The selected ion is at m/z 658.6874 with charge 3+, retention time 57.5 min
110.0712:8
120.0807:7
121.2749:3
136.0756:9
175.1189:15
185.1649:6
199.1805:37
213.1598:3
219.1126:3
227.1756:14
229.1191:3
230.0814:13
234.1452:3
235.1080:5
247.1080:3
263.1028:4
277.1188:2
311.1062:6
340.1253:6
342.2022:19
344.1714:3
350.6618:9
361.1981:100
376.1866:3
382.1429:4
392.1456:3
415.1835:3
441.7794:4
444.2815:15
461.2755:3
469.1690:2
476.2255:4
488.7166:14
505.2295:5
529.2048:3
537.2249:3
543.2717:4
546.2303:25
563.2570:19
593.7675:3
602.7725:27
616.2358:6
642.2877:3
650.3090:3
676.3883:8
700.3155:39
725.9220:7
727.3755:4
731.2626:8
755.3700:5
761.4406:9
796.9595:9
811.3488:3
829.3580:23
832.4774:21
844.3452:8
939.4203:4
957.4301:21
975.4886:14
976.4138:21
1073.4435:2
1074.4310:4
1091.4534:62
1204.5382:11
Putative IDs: {"YM[+15.9949]AAAVGVTPDRPILIDR": 0.90}
Modifications: oxidation on M2; Formula: C87H144N24O26S; Calculated monoisotopic mass: 1973.0404 Da; Intensity explained: 13%; Bonds covered: 7 of 17; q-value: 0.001; Species: Dehalobacter restrictus; Observed mass: 1973.040 Da
Matched peaks:
110.0712:8 unknown
120.0807:7 unknown
121.2749:3 unknown
136.0756:9 Imm-Y
175.1189:15 y1
185.1649:6 unknown
199.1805:37 unknown
213.1598:3 unknown
219.1126:3 unknown
227.1756:14 unknown
229.1191:3 unknown
230.0814:13 unknown
234.1452:3 unknown
235.1080:5 unknown
247.1080:3 b2-CH4SO
263.1028:4 unknown
277.1188:2 unknown
311.1062:6 b2
340.1253:6 unknown
342.2022:19 unknown
344.1714:3 unknown
350.6618:9 unknown
361.1981:100 unknown
376.1866:3 unknown
382.1429:4 b3
392.1456:3 unknown
415.1835:3 unknown
441.7794:4 y7^2
444.2815:15 unknown
461.2755:3 unknown
469.1690:2 unknown
476.2255:4 unknown
488.7166:14 unknown
505.2295:5 unknown
529.2048:3 unknown
537.2249:3 unknown
543.2717:4 unknown
546.2303:25 unknown
563.2570:19 unknown
593.7675:3 unknown
602.7725:27 unknown
616.2358:6 unknown
642.2877:3 unknown
650.3090:3 unknown
676.3883:8 y12^2
700.3155:39 unknown
725.9220:7 y13^2
727.3755:4 unknown
731.2626:8 unknown
755.3700:5 unknown
761.4406:9 y14^2
796.9595:9 y15^2
811.3488:3 unknown
829.3580:23 unknown
832.4774:21 y16^2
844.3452:8 unknown
939.4203:4 unknown
957.4301:21 unknown
975.4886:14 unknown
976.4138:21 unknown
1073.4435:2 unknown
1074.4310:4 unknown
1091.4534:62 unknown
1204.5382:11 unknown
Likely co-fragmented peptide: ILDFEHSDWR, charge 2, m/z 659.32; its peaks: 227.18: b2 | 342.20: b3 | 361.20: y2 | 476.23: y3 | 563.26: y4 | 700.32: y5 | 755.37: b6 | 829.36: y6 | 957.43: b8 | 1091.45: y8 | 1204.54: y9

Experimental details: The sample was obtained from Dehalobacter restrictus. Proteins were digested with trypsin. The measurements used Orbitrap Exploris 480 as the mass spectrometer and HCD for fragmentation.